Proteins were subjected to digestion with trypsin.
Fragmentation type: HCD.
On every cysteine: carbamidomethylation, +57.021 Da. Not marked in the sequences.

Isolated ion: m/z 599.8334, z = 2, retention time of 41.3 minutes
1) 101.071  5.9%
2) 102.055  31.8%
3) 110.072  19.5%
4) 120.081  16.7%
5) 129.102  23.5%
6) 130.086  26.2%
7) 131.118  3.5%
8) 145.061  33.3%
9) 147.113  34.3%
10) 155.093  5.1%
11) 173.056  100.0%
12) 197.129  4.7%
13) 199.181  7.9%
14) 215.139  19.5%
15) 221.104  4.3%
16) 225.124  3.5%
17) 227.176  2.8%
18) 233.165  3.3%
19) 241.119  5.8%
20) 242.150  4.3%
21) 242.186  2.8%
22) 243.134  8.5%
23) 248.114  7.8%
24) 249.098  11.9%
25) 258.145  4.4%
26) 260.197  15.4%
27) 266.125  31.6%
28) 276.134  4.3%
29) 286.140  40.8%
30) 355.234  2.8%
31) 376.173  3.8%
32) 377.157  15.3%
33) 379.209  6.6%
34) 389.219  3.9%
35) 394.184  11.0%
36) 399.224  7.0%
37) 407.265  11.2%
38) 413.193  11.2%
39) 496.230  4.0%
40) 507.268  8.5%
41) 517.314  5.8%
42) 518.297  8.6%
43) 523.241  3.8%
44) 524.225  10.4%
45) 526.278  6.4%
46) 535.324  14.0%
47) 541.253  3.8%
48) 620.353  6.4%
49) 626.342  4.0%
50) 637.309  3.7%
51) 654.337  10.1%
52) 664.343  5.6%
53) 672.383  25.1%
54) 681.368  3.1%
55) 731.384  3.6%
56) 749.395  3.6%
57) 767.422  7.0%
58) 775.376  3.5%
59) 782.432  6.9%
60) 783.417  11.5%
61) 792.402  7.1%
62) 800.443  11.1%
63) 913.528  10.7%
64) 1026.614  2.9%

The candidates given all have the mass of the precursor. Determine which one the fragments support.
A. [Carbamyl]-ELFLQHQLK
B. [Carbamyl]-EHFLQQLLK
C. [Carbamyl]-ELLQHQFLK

C: [Carbamyl]-ELLQHQFLK. A count of matched b and y ions gives 6 for A, 4 for B and 13 for C.

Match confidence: 99%
Identified fragments: immonium Q = 101.071 | immonium E = 102.055 | immonium H = 110.072 | immonium F = 120.081 | y1-H2O = 129.102 | y1-NH3 = 130.086 | a1 = 145.061 | y1 = 147.113 | b1 = 173.056 | internal LL-CO = 199.181 | internal LL = 227.176 | internal LQ = 242.150 | y2-H2O = 242.186 | a2 = 258.145 | y2 = 260.197 | internal QH = 266.125 | internal QF = 276.134 | b2 = 286.140 | internal LLQ = 355.234 | internal LQH = 379.209 | internal QFL = 389.219 | internal QHQ = 394.184 | b3 = 399.224 | y3 = 407.265 | internal HQF = 413.193 | internal LQHQ = 507.268 | y4-H2O = 517.314 | y4-NH3 = 518.297 | internal HQFL = 526.278 | y4 = 535.324 | internal QHQF = 541.253 | b5 = 664.343 | y5 = 672.383 | b6-NH3 = 775.376 | y6-NH3 = 783.417 | b6 = 792.402 | y6 = 800.443 | y7 = 913.528 | y8 = 1026.614